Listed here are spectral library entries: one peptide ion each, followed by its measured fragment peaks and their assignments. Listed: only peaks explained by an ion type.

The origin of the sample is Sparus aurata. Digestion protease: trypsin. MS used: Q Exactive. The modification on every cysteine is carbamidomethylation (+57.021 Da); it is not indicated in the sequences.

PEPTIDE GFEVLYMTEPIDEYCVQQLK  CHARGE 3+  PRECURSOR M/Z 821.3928
177.102 86 a2
205.097 100 b2
249.159 17 internal LY-CO
260.197 21 y2
277.154 26 internal LY
326.170 30 internal PID
334.139 56 b3
370.245 19 y3-H2O
371.226 24 y3-NH3
388.254 25 y3
433.208 37 b4
455.213 42 internal EPID
498.304 38 y4-H2O
499.286 22 y4-NH3
516.313 21 y4
546.293 24 b5
615.383 37 y5
775.413 71 y6
938.475 62 y7
1067.516 23 y8
1182.546 61 y9
1392.684 65 y11
Certainty: very high